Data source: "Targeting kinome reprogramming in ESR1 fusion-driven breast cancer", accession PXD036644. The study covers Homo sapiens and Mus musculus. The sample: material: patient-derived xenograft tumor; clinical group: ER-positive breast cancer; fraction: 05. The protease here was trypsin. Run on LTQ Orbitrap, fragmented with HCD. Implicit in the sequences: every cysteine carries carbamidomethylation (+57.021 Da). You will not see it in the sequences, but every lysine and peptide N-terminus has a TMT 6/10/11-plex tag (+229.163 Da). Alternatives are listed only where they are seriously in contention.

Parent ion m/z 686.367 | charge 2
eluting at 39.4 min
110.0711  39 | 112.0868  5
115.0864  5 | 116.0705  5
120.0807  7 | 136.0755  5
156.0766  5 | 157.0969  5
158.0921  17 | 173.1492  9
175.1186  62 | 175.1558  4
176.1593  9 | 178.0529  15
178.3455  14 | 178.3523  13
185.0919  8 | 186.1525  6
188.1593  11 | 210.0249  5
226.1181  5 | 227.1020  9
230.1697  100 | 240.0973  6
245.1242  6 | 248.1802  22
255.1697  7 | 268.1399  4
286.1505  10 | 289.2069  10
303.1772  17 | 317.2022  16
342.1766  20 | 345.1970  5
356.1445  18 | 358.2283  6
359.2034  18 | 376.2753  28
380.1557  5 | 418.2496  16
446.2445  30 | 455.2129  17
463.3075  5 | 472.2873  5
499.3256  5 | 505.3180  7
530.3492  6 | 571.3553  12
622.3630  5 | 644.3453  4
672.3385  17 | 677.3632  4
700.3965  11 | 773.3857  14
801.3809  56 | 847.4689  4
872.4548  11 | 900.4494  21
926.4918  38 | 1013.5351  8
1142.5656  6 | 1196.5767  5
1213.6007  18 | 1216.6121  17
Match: SEPEEVIPSR 99%
Mods: only the fixed ones
Elemental formula: C56[13C]4H99N14[15N]O21
Theoretical neutral mass: 1370.7244 Da
Share of listed intensity explained: 62%
Fragment matches: 112.0868 immonium R-NH3, 157.0969 int(PS-CO), 158.0921 y1-NH3, 175.1186 y1, 185.0919 int(PS), 227.1020 int(EP), 230.1697 tag ion, 245.1242 y2-NH3, 289.2069 a1, 317.2022 b1, 342.1766 y3-NH3, 356.1445 int(EPE), 359.2034 y3, 418.2496 a2, 446.2445 b2, 455.2129 int(PEEV), 472.2873 y4, 571.3553 y5, 644.3453 a4, 672.3385 b4, 677.3632 prec-H2O++, 700.3965 y6, 773.3857 a5, 801.3809 b5, 872.4548 a6, 900.4494 b6, 926.4918 y8, 1013.5351 b7